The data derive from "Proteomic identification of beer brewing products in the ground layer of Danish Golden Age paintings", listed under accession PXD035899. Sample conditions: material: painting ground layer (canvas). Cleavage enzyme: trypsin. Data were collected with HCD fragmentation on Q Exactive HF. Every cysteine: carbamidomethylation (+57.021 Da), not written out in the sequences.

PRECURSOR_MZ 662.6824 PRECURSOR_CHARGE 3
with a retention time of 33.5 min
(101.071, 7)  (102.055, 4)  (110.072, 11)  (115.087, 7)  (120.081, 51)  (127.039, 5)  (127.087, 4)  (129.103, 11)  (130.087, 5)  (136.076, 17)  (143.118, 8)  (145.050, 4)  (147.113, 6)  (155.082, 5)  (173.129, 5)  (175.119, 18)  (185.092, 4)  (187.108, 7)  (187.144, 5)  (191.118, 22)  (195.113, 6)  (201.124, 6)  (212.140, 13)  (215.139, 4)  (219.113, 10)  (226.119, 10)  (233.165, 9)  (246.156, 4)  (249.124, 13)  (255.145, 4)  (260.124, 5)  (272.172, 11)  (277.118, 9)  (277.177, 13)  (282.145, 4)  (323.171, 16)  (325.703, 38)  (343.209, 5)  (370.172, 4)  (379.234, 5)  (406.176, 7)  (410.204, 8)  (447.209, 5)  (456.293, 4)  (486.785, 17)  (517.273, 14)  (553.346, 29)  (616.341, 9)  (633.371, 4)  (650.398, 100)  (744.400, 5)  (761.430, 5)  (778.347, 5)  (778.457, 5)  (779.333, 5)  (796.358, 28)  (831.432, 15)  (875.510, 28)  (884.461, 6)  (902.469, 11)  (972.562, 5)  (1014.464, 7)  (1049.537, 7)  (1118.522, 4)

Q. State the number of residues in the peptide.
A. Residues: 20.

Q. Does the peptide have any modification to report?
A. Modifications to report: none.

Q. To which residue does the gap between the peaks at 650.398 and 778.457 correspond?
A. Measured gap 128.059 versus residue mass 128.059: a match to glutamine (Q).

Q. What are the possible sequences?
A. AFPPSQSQGGGPPQPPLAPR, 99%

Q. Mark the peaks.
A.
101.071 immonium Q
120.081 immonium F
127.087 internal GP-28
155.082 internal GP
175.119 y1
185.092 internal PS
191.118 a2
195.113 internal PP
219.113 b2
226.119 internal PQ
255.145 y2-17
272.172 y2
277.177 y5(2+)
282.145 internal PPS
323.171 internal PPQ
325.703 y6(2+)
343.209 y3
379.234 internal PPLA
410.204 internal PPSQ
456.293 y4
486.785 y9(2+)
517.273 internal PPQPP
553.346 y5
633.371 y6-17
650.398 y6
761.430 y7-17
778.457 y7
875.510 y8
884.461 y18(2+)
972.562 y9
1014.464 b11

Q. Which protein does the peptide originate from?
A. Chymotrypsin inhibitor WCI (P83207, Triticum aestivum), residues 67 to 86; number of other genes with the same peptide: 1.

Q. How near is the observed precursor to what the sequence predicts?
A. The expected m/z is 662.6779, making the error +6.8 ppm.

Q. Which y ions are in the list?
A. y1, y2, y3, y4, y5, y6, y7, y8, y9 and y18.